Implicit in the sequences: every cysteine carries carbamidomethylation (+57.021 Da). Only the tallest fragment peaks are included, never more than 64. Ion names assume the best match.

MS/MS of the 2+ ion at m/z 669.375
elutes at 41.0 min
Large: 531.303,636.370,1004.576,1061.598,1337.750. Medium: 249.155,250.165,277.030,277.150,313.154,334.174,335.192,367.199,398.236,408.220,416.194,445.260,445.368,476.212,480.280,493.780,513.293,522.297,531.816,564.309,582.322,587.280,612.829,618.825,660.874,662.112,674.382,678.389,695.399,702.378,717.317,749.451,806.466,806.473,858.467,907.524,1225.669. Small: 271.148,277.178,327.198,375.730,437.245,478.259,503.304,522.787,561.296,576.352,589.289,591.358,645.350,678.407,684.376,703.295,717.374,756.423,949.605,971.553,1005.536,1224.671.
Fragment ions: 1061.598 y11; 1004.576 y10; 531.303 y11++; 636.370 y6; 1337.750 p; 907.524 y9; 480.280 y4; 522.297 y11-H2O++; 858.467 b9; 277.150 b2; 806.473 y8; 367.199 y3; 612.829 y12++; 749.451 y7; 674.382 a7; 702.378 b7; 445.260 y9-H2O++; 249.155 a2; 334.174 b3; 493.780 y10-H2O++; 684.376 b7-H2O; 1224.671 y12; 589.289 b6; 522.787 y11-NH3++; 971.553 b10
Proposed sequence: LYGPTGIGVLYGK
Est. probability: 0.99
Monoisotopic mass: 1336.7391 Da
Share of listed intensity explained: 68%
Bonds covered: 9 of 12
From protein: Cysteine desulfurase (CCNA_01936, A0A0H3CAQ0)

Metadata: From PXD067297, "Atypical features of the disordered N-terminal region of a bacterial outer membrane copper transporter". Organism of origin: Caulobacter vibrioides NA1000. Recorded for this sample: strain: NA1000; medium: PYE. Proteins were proteolysed with trypsin. The instrument was timsTOF Pro.